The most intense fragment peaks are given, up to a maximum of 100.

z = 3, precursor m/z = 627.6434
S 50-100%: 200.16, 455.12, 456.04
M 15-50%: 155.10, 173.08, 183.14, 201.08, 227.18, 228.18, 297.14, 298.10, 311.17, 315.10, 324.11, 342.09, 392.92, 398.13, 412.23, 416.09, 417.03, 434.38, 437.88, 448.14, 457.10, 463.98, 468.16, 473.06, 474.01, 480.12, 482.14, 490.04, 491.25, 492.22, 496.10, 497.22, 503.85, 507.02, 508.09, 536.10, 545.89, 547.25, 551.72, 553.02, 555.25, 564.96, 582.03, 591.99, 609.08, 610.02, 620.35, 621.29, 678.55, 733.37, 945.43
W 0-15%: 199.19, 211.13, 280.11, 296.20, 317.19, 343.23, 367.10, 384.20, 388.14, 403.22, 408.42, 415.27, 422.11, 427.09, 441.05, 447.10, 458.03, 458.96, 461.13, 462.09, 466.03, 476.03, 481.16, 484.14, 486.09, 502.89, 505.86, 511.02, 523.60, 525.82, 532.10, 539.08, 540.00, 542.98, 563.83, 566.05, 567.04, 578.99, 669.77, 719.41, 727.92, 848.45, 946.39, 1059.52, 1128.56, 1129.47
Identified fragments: y4 = 491.25, y5 = 620.35, y6 = 733.37, y7 = 848.45, y8 = 945.43, y9 = 1059.52, b2 = 228.18, b10-H3PO4 2+ = 525.82, a2 = 200.16, y8 13C = 946.39
Possible identities:
1) NLTVNLS(+79.97)NPDLESTRK (confidence 98%)
Mods: phosphorylation on S7
Calculated monoisotopic mass: 1879.9041 Da
Source protein: Protein REVEILLE 8 (RVE8, Q8RWU3)
Position in protein: 255-270
Precursor neutral mass: 1879.908 Da

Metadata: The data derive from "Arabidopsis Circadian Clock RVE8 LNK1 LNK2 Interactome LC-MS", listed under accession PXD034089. The sample analysed here came from Arabidopsis thaliana. Sample conditions: material: seedlings; medium: half-strength Murashige and Skoog agar with 1% sucrose; setting: 12 h light:12 h dark, 22 °C; treatment: RVE8-HFC bait; genotype: RVE8p::RVE8-HFC in rve8-1 mutant; time: ZT9. Note that the instrument was Orbitrap Fusion Lumos. Fragment masses are of low resolution, good to about 0.5 m/z.